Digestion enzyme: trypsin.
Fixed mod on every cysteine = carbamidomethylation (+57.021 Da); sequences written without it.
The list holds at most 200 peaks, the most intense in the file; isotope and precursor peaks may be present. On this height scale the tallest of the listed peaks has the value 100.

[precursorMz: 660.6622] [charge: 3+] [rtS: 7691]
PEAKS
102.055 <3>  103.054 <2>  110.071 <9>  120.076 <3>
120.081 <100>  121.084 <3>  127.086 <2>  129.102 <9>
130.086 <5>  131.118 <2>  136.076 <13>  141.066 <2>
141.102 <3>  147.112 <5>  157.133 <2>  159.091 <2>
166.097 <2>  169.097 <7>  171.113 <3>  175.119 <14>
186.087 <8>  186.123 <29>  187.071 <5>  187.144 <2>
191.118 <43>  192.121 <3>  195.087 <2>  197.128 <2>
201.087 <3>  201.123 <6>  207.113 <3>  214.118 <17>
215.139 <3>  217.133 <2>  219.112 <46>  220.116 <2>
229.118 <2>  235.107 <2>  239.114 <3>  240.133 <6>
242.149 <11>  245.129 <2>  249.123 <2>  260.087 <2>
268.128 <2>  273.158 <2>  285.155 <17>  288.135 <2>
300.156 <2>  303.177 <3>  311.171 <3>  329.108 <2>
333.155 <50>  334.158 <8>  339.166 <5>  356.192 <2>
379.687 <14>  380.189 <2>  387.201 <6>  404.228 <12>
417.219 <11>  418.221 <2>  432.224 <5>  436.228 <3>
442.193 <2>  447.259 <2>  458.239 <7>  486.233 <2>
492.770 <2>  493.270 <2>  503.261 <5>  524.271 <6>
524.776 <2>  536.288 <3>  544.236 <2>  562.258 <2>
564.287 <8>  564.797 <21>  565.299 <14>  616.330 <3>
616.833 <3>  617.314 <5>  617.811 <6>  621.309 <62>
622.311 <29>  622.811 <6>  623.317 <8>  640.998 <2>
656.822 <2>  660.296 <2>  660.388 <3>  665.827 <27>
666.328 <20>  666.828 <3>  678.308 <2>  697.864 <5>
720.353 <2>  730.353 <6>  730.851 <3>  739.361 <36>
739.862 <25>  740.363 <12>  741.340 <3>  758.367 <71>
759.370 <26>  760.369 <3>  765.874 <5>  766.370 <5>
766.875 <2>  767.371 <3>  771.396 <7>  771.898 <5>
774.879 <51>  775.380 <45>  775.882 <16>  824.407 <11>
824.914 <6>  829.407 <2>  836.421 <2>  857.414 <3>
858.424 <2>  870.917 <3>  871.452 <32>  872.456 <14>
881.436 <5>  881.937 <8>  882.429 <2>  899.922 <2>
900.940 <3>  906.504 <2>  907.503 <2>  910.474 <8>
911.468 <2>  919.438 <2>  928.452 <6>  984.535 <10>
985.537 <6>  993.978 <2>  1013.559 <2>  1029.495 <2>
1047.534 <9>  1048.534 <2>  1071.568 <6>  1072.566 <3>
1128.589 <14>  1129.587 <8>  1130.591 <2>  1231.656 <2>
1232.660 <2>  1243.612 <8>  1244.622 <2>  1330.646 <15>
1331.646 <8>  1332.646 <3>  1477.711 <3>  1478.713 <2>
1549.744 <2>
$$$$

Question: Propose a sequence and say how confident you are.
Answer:
* FANVAFSDGSLLHGFNQR (99%)

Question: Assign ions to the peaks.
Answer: 110.071 [immonium H]; 120.081 [immonium F]; 121.084 [immonium F isotope]; 171.113 [internal VA]; 175.119 [y1]; 186.087 [internal AN]; 186.123 [internal NV-CO]; 191.118 [a2]; 192.121 [a2 isotope]; 195.087 [internal HG]; 201.123 [internal SL]; 207.113 [internal FS-CO]; 214.118 [internal NV]; 219.112 [b2]; 220.116 [b2 isotope]; 235.107 [internal FS]; 260.087 [internal SDG]; 285.155 [internal ANV]; 303.177 [y2]; 333.155 [b3]; 334.158 [b3 isotope]; 356.192 [internal ANVA]; 379.687 [y6++]; 380.189 [y6++ isotope]; 404.228 [a4]; 417.219 [y3]; 418.221 [y3 isotope]; 432.224 [b4]; 436.228 [y7++]; 486.233 [b5-NH3]; 492.770 [y8++]; 493.270 [y8++ isotope]; 503.261 [b5]; 536.288 [y9++]; 564.287 [y4]; 564.797 [y10++]; 565.299 [y10++ isotope]; 621.309 [y5]; 622.311 [y5 isotope]; 623.317 [y5 2nd isotope]; 656.822 [y12-H2O++]; 665.827 [y12++]; 666.328 [y12++ isotope]; 666.828 [y12++ 2nd isotope]; 730.353 [y13-H2O++]; 730.851 [y13-H2O++ isotope]; 739.361 [y13++]; 739.862 [y13++ isotope]; 740.363 [y13++ 2nd isotope]; 741.340 [y6-NH3]; 758.367 [y6]; 759.370 [y6 isotope]; 760.369 [y6 2nd isotope]; 765.874 [y14-H2O++]; 766.370 [y14-H2O++ isotope]; 766.875 [y14-H2O++ 2nd isotope]; 767.371 [y14-H2O++ 3rd isotope]; 774.879 [y14++]; 775.380 [y14++ isotope]; 775.882 [y14++ 2nd isotope]; 824.407 [y15++]; 824.914 [y15++ isotope]; 871.452 [y7]; 872.456 [y7 isotope]; 881.436 [y16++]; 881.937 [y16++ isotope]; 984.535 [y8]; 985.537 [y8 isotope]; 1071.568 [y9]; 1072.566 [y9 isotope]; 1128.589 [y10]; 1129.587 [y10 isotope]; 1130.591 [y10 2nd isotope]; 1243.612 [y11]; 1244.622 [y11 isotope]; 1330.646 [y12]; 1331.646 [y12 isotope]; 1332.646 [y12 2nd isotope]; 1477.711 [y13]; 1478.713 [y13 isotope]

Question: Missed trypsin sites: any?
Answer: Missed cleavages: none.